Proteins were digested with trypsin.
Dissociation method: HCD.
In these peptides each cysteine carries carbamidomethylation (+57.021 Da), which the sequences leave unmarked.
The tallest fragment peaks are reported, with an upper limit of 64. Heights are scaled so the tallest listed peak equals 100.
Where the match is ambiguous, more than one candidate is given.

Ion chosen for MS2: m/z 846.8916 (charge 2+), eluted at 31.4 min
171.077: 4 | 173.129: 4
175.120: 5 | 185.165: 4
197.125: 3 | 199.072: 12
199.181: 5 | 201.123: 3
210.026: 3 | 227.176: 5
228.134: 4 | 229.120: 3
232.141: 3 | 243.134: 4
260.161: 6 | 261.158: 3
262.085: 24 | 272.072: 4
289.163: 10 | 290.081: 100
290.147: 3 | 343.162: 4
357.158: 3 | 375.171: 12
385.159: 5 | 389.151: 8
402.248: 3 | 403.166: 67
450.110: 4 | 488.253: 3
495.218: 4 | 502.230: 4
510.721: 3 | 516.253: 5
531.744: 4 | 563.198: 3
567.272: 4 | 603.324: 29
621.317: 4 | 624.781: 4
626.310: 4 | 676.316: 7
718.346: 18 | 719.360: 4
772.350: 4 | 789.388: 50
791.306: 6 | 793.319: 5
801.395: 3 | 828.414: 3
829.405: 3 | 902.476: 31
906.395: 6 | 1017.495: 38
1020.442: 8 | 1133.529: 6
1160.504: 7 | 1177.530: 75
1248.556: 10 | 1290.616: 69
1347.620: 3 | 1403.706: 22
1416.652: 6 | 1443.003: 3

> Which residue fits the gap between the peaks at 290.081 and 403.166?
Gap of 113.085 observed, consistent with residue mass 113.084 for leucine or isoleucine (L/I).

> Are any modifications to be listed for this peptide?
No reportable modification.

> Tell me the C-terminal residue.
Arginine [R].

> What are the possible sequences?
CEILCDIADSNLGGR 99%

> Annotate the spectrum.
175.12 → y1 +R
232.14 → y2 +G
289.16 → y3 +G
402.25 → y4 +L
603.32 → y6 +SN
718.35 → y7 +D
789.39 → y8 +A
902.48 → y9 +I
1017.50 → y10 +D
1177.53 → y11 +C
1290.62 → y12 +L
1403.71 → y13 +I
290.08 → b2 +CE
403.17 → b3 +I
516.25 → b4 +L
791.31 → b6 +CD
1160.50 → y11-NH3
272.07 → b2-H2O
385.16 → b3-H2O
262.09 → a2
375.17 → a3
488.25 → a4
199.18 → internal IL-CO
201.12 → internal DI-CO
227.18 → internal IL
228.13 → internal NL
229.12 → internal DI
243.13 → internal EI
389.15 → internal LCD